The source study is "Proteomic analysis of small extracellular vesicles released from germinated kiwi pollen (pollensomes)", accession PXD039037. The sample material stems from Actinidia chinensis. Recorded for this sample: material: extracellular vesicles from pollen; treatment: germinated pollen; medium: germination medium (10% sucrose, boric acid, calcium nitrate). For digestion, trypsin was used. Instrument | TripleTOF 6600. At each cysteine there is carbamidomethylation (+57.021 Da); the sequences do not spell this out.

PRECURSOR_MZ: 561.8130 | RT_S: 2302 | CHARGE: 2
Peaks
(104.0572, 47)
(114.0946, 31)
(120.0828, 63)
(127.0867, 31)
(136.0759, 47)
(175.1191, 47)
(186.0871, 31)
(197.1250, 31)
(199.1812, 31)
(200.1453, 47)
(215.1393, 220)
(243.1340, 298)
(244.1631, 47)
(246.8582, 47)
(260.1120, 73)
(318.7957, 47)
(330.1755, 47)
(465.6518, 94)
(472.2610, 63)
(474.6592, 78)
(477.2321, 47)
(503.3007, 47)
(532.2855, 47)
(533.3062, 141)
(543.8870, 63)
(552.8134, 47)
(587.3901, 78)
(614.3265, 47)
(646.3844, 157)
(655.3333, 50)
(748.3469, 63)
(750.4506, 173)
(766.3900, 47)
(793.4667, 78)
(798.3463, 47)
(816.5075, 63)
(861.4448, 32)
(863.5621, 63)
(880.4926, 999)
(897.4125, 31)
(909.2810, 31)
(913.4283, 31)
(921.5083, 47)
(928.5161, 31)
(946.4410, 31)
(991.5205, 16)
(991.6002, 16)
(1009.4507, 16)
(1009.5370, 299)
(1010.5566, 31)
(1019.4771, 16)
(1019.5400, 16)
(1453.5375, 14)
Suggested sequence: IESFLAAFPK 99%
PTMs: none
Formula: C55H83N11O14
Intensity explained: 56%
Bond coverage: 6 of 9
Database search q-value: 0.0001
Neutral mass: 1121.611 Da
Residues whose order the peaks leave open: A6-F8, P9-K10
Ion assignments: 120.0828 [F immonium], 215.1393 [a(2)], 243.1340 [b(2)], 244.1631 [y(2)], 477.2321 [b(4)], 533.3062 [y(5)], 552.8134 [p-H2O++], 646.3844 [y(6)], 793.4667 [y(7)], 861.4448 [b(8)-H2O], 880.4926 [y(8)], 991.5205 [y(9)-H2O], 1009.5370 [y(9)]